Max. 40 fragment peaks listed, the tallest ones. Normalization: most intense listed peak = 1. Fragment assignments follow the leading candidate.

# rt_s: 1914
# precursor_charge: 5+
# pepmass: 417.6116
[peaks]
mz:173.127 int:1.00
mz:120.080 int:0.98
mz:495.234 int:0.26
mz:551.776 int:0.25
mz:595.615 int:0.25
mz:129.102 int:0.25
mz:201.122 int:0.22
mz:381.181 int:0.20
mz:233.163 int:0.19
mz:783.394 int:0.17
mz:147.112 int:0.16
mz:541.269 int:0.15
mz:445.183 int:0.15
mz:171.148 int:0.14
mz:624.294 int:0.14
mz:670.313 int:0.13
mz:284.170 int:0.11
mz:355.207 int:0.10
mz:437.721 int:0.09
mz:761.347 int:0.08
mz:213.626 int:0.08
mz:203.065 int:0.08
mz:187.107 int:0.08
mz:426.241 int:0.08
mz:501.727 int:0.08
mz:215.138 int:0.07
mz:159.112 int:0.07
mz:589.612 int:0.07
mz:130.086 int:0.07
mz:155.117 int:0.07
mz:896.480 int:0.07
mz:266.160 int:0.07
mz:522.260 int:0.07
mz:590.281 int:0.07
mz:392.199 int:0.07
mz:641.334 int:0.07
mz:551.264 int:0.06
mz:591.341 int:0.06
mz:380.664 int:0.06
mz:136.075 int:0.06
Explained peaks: y1 +K (147.11) | y2 +H (284.17) | y3 +A (355.21) | y4 +A (426.24) | y4^2+ (213.63) | y5 +D (541.27) | y6 +E (670.31) | y7 +L (783.39) | y7^2+ (392.20) | y8 +L (896.48) | y15^3+ (595.62) | b2 +TV (201.12) | y1-H2O (129.10) | y1-NH3 (130.09) | y2-H2O (266.16) | a2 (173.13) | VS-CO internal (159.11) | VS internal (187.11) | SD internal (203.07) | immonium Y (136.08)
Proposed peptide: TVVSDEKYHELLEDAAHK
Match probability: 99%
Runners-up: none close
Formula: C91H142N24O32
Calculated monoisotopic mass: 2083.0222 Da
Precursor error: -0.3 ppm
Share of listed intensity explained: 51%
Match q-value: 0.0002
Species: Caenorhabditis elegans
Precursor neutral mass: 2083.022 Da

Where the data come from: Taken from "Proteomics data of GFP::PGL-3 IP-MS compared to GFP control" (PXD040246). Sample organism: Caenorhabditis elegans. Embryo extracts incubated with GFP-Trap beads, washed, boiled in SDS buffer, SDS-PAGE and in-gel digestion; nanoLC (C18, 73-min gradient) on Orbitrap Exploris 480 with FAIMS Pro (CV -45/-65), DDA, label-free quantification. Sample conditions: material: embryos; treatment: heat stress (26 °C); extract: GFP-Trap immunoprecipitation. The sample was digested using trypsin. The spectra come from Orbitrap Exploris 480, and fragmentation was by HCD.